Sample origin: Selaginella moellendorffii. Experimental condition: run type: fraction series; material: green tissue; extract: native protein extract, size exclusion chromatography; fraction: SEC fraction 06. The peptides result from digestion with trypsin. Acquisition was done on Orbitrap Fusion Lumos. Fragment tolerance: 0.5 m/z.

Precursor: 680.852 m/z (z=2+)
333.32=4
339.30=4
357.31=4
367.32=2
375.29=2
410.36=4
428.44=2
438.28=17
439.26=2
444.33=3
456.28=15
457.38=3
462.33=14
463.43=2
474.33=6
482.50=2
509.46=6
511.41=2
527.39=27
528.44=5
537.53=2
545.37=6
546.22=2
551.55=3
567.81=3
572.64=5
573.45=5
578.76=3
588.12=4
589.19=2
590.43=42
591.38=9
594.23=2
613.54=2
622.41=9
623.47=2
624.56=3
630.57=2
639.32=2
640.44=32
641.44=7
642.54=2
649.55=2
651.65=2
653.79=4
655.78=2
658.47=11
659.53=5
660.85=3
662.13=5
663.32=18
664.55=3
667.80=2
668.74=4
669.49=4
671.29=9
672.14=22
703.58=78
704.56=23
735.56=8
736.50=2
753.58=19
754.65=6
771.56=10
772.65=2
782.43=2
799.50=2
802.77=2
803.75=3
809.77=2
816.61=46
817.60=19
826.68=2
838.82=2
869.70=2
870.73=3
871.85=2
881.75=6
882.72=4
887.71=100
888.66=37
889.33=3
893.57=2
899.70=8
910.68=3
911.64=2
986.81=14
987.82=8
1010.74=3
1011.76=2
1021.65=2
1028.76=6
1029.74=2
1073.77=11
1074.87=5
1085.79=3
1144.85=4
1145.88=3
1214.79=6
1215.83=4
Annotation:
  333.32 y3
  462.33 y4
  590.43 y5
  703.58 y6
  816.61 y7
  887.71 y8
  986.81 y9
  1073.77 y10
  1144.85 y11
  474.33 b5
  545.37 b6
  658.47 b7
  771.56 b8
  899.70 b9
  1028.76 b10
  1085.79 b11
  869.70 y8-H2O
  357.31 b4-H2O
  456.28 b5-H2O
  527.39 b6-H2O
  640.44 b7-H2O
  753.58 b8-H2O
  1010.74 b10-H2O
  672.14 parent-H2O(2+)
  463.43 y4+i
  528.44 b6-H2O+i
  546.22 b6+i
  591.38 y5+i
  641.44 b7-H2O+i
  659.53 b7+i
  704.56 y6+i
  754.65 b8-H2O+i
  772.65 b8+i
  817.60 y7+i
  888.66 y8+i
  987.82 y9+i
  1029.74 b10+i
  1074.87 y10+i
  1145.88 y11+i
Candidate: ESASVAILQEGEK [confident, 99%]
Formula: C57H97N15O23
Monoisotopic mass: 1359.6882 Da
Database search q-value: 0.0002
Neutral mass: 1359.689 Da
Order not shown by the fragments: E1-S2, E12-K13